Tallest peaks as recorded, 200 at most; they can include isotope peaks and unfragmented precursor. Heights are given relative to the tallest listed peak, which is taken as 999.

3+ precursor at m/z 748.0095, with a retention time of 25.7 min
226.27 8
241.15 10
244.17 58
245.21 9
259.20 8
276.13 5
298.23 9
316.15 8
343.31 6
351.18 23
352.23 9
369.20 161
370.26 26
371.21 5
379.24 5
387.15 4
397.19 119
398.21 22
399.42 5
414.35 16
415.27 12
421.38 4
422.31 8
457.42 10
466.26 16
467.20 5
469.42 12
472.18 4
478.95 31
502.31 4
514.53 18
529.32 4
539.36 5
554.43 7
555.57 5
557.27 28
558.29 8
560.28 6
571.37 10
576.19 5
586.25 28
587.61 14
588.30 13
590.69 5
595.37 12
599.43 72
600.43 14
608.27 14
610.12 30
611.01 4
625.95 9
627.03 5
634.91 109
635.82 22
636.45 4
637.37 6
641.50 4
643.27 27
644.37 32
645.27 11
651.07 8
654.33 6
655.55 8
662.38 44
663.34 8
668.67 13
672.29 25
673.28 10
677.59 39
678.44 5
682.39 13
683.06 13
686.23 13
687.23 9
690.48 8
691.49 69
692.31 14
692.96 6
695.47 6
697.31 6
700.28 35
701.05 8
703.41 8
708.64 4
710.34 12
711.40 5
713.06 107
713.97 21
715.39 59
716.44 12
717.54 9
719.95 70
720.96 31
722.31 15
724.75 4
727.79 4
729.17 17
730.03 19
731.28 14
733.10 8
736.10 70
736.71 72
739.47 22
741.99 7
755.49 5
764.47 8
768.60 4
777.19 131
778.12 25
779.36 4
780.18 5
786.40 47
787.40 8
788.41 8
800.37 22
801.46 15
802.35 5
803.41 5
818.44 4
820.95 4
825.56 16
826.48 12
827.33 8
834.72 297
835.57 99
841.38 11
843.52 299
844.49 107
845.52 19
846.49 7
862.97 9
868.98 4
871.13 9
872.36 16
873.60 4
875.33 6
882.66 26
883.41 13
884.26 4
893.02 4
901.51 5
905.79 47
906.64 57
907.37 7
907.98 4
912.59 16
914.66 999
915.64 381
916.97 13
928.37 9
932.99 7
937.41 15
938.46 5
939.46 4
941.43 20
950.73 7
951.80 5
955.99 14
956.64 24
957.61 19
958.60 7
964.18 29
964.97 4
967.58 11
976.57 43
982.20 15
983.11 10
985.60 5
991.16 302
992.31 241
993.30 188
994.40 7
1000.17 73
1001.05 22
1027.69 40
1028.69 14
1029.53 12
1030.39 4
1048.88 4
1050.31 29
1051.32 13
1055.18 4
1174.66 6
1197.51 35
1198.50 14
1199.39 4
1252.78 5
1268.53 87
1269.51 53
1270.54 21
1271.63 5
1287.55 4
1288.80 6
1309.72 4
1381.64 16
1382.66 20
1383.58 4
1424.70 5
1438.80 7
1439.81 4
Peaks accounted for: y2 at 244.17; y5 at 586.25; y6 at 715.39; y7 at 786.40; y8 at 843.52; y9 at 956.64; y10 at 1027.69; y13++ at 713.06; y15++ at 777.19; y16++ at 834.72; y17++ at 914.66; y18++ at 964.18; b13++ at 700.28; b19++ at 1000.17; b4-H2O at 397.19; b5-H2O at 557.27; b6-H2O at 672.29; b8-H2O at 800.37; b11-H2O at 1197.51; b12-H2O at 1268.53; b12-H2O++ at 634.91; b14-H2O++ at 719.95; b19-H2O++ at 991.16; b4-H2O M+1 at 398.21; b5-H2O M+1 at 558.29; b6-H2O M+1 at 673.28; y6 M+1 at 716.44; y7 M+1 at 787.40; y8 M+1 at 844.49; y10 M+1 at 1028.69; b11-H2O M+1 at 1198.50; b12-H2O M+1 at 1269.51
Putative peptide: EEGVC(cam)DGAHIM(ox)AIGAEENVPK [near certain, 99%]
Modifications: carbamidomethylation on C5 and oxidation on M11; Formula: C92H148N26O35S2; Calculated mass: 2241.0042 Da; Error: +1.1 ppm; Bond coverage: 12 of 20; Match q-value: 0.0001; Neutral mass: 2241.007 Da

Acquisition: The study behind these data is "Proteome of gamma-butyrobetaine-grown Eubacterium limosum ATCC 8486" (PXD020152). The sample derives from Eubacterium limosum. Experimental condition: strain: ATCC 8486; genome: CP019962.1; material: cells; treatment: gamma-butyrobetaine as growth substrate; dose: 50 mM; medium: defined anaerobic low salt medium. The peptides come from proteins digested with trypsin. Run on Orbitrap Fusion. Fragments were measured at unit resolution, so match them within 0.5 m/z.